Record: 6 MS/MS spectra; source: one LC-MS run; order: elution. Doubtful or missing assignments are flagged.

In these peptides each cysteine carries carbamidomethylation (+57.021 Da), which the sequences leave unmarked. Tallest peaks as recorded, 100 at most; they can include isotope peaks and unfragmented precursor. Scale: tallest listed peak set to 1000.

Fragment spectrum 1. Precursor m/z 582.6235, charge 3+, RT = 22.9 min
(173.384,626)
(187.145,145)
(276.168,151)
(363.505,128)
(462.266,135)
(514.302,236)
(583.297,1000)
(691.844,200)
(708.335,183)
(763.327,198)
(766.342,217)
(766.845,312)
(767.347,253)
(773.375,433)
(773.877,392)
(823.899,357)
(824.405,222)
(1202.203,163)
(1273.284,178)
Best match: VTYNRDPSNANPLER
Confidence in the match: fairly high, 90%
Alternative assignments: none in contention
Modified residues: none
Formula: C73H116N24O26
Measured neutral mass: 1744.849 Da
Termini: one end was not made by the enzyme
Order not fixed by the main ion series: N4-N11, P12-R15
Fragment assignments:
| m/z | ion |
|---|---|
| 514.302 | y(4) |
| 691.844 | y(12)++ |
| 773.375 | y(13)++ |
| 773.877 | y(13)++ isotope |
| 823.899 | y(14)++ |
| 824.405 | y(14)++ isotope |

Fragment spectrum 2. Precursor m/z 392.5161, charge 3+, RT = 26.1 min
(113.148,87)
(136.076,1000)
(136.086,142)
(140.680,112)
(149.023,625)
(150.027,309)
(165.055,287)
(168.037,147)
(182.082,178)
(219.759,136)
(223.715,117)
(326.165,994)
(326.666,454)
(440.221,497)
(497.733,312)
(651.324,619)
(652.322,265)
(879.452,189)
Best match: LRHEDLDDY
Confidence in the match: medium, 75%
Alternative assignments: none in contention
Measured neutral mass: 1174.526 Da
Fragment assignments:
| m/z | ion |
|---|---|
| 136.076 | Y immonium |
| 182.082 | y(1) |
| 326.165 | b(5)++ |
| 326.666 | b(5)++ isotope |
| 440.221 | b(7)++ |
| 497.733 | b(8)++ |
| 651.324 | b(5) |
| 652.322 | b(5) isotope |

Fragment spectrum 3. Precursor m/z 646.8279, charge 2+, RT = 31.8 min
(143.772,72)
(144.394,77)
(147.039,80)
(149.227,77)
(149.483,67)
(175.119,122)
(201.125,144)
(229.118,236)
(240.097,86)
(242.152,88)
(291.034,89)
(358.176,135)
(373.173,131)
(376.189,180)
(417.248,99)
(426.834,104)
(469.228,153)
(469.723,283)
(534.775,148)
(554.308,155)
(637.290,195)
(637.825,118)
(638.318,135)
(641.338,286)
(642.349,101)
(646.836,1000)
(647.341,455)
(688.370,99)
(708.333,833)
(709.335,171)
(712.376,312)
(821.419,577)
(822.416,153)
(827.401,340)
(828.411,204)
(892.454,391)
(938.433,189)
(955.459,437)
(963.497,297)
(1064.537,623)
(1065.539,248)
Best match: VETAAIAEFADR
Confidence in the match: high, 99%
Alternative assignments: none in contention
Modified residues: none
Formula: C56H89N15O20
Measured neutral mass: 1291.641 Da
Termini: one end was not made by the enzyme
Order not fixed by the main ion series: V1-E2, E8-D11
Fragment assignments:
| m/z | ion |
|---|---|
| 175.119 | y(1) |
| 201.125 | a(2) |
| 229.118 | b(2) |
| 373.173 | int(ETAA) |
| 637.290 | y(5) |
| 637.825 | parent-H2O++ |
| 638.318 | parent-NH3++ |
| 708.333 | y(6) |
| 709.335 | y(6) isotope |
| 821.419 | y(7) |
| 822.416 | y(7) isotope |
| 892.454 | y(8) |
| 963.497 | y(9) |
| 1064.537 | y(10) |
| 1065.539 | y(10) isotope |

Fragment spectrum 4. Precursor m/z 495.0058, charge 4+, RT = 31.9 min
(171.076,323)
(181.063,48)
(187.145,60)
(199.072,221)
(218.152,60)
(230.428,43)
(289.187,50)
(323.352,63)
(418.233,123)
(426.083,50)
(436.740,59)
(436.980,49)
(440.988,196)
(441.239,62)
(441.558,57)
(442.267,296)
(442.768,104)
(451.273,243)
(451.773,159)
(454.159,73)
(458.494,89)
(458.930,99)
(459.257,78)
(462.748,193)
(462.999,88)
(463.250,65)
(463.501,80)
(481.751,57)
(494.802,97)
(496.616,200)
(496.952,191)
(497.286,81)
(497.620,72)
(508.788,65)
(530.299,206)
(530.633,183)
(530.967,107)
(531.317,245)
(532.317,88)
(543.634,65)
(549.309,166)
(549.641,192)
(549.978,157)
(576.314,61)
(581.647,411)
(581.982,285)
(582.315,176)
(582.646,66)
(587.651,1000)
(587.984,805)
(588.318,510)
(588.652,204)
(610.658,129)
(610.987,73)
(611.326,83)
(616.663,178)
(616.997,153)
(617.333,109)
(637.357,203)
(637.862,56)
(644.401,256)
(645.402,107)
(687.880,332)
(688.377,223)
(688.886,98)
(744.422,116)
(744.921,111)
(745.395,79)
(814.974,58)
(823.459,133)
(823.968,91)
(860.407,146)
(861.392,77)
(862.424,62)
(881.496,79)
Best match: ESN[Deamidated]GTLTKEDEKLLEAAK
Confidence in the match: fairly high, 90%
Alternative assignments: none in contention
Modified residues: deamidation on N3
Formula: C83H141N21O34
Measured neutral mass: 1975.994 Da
Order not fixed by the main ion series: K8-E9, E11-K12, A17-K18
Fragment assignments:
| m/z | ion |
|---|---|
| 199.072 | b(2)-H2O |
| 218.152 | y(2) |
| 289.187 | y(3) |
| 418.233 | y(4) |
| 440.988 | y(16)++++ |
| 441.239 | y(16)++++ isotope |
| 442.267 | y(8)-H2O++ |
| 442.768 | y(8)-H2O++ isotope |
| 451.273 | y(8)++ |
| 451.773 | y(8)++ isotope |
| 462.748 | y(17)++++ |
| 462.999 | y(17)++++ isotope |
| 463.250 | y(17)++++ 2nd isotope |
| 463.501 | y(17)++++ 3rd isotope |
| 496.616 | y(13)+++ |
| 496.952 | y(13)+++ isotope |
| 497.286 | y(13)+++ 2nd isotope |
| 497.620 | y(13)+++ 3rd isotope |
| 508.788 | y(9)++ |
| 530.299 | y(14)+++ |
| 530.633 | y(14)+++ isotope |
| 530.967 | y(14)+++ 2nd isotope |
| 531.317 | y(5) |
| 532.317 | y(5) isotope |
| 549.309 | y(15)+++ |
| 549.641 | y(15)+++ isotope |
| 549.978 | y(15)+++ 2nd isotope |
| 587.651 | y(16)+++ |
| 587.984 | y(16)+++ isotope |
| 588.318 | y(16)+++ 2nd isotope |
| 588.652 | y(16)+++ 3rd isotope |
| 616.663 | y(17)+++ |
| 616.997 | y(17)+++ isotope |
| 617.333 | y(17)+++ 2nd isotope |
| 637.357 | y(11)++ |
| 637.862 | y(11)++ isotope |
| 644.401 | y(6) |
| 645.402 | y(6) isotope |
| 687.880 | y(12)++ |
| 688.377 | y(12)++ isotope |
| 744.422 | y(13)++ |
| 744.921 | y(13)++ isotope |
| 823.459 | y(15)++ |
| 823.968 | y(15)++ isotope |

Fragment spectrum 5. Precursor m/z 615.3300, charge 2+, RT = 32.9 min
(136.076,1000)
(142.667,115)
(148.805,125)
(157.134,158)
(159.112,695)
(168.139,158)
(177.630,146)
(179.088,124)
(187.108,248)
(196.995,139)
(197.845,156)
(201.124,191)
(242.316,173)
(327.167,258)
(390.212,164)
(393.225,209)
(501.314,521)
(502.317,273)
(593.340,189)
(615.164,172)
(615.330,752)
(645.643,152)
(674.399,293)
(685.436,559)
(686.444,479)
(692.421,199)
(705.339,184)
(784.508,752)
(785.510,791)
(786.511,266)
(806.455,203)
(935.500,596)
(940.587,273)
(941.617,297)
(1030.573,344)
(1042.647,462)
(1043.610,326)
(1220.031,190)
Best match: GVHVVTVNEYL
Confidence in the match: high, 99%
Alternative assignments: none in contention
Modified residues: none
Formula: C56H88N14O17
Measured neutral mass: 1228.645 Da
Termini: one end was not made by the enzyme
Order not fixed by the main ion series: G1-V4, V5-T6, Y10-L11
Fragment assignments:
| m/z | ion |
|---|---|
| 136.076 | Y immonium |
| 393.225 | b(4) |
| 593.340 | b(6) |
| 615.330 | parent++ |
| 674.399 | b(7)-H2O |
| 692.421 | b(7) |
| 806.455 | b(8) |
| 935.500 | b(9) |

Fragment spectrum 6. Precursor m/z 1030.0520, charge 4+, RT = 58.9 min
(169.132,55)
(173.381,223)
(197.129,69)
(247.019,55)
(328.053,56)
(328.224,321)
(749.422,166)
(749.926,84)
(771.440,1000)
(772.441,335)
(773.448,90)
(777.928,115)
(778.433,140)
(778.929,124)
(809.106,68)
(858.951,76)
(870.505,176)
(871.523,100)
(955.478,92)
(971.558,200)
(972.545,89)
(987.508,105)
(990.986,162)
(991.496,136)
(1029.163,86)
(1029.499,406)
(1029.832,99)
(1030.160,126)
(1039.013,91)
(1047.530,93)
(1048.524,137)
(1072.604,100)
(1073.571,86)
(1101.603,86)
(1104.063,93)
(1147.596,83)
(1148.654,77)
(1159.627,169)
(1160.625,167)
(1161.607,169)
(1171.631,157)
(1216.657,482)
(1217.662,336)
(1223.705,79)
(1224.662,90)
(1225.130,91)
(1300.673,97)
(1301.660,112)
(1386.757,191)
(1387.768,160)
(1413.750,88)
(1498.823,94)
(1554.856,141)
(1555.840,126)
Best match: TAEVLKDETLAELM[Oxidation]SFDAILLGAIGPAIGSTTVPSGILER at M+2
Confidence in the match: fairly high, 90%
Alternative assignments: none in contention
Modified residues: oxidation on M14
Formula: C182H304N44O61S
Measured neutral mass: 4116.179 Da (M+2 peak)
Order not fixed by the main ion series: T1-T9, L10-A11, M14-D17, L21-A23, P26-I28, P34-R40
Fragment assignments:
| m/z | ion |
|---|---|
| 197.129 | int(VP) |
| 749.422 | y(15)++ |
| 749.926 | y(15)++ isotope |
| 771.440 | y(7) |
| 772.441 | y(7) isotope |
| 773.448 | y(7) 2nd isotope |
| 777.928 | y(16)++ |
| 778.433 | y(16)++ isotope |
| 778.929 | y(16)++ 2nd isotope |
| 870.505 | y(8) |
| 955.478 | b(17)++ |
| 971.558 | y(9) |
| 987.508 | b(9) |
| 990.986 | b(18)++ |
| 991.496 | b(18)++ isotope |
| 1039.013 | b(19)-NH3++ |
| 1047.530 | b(19)++ |
| 1072.604 | y(10) |
| 1104.063 | b(20)++ |
| 1159.627 | y(11) |
| 1160.625 | y(11) isotope |
| 1171.631 | b(11) |
| 1216.657 | y(12) |
| 1217.662 | y(12) isotope |
| 1224.662 | b(23)++ |
| 1300.673 | b(12) |
| 1413.750 | b(13) |
| 1554.856 | y(16) |
| 1555.840 | y(31)-H2O++ |

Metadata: The sample was obtained from Ferrimicrobium acidiphilum DSM 19497. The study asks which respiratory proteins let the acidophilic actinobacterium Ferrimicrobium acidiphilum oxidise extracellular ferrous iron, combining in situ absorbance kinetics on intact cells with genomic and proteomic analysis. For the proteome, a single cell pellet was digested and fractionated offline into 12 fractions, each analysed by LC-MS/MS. Cells lysed in 1% SDS with sonication, reduced with TCEP, alkylated with iodoacetamide, chloroform-methanol precipitated, trypsin digested, SepPak cleaned, basic reverse phase fractionated into 12 fractions; nano C18 LC on Orbitrap Fusion, DDA HCD. The sample: strain: DSM 19497; material: cells. Proteolytic enzyme: trypsin. Instrument = Orbitrap Fusion; fragmentation = HCD.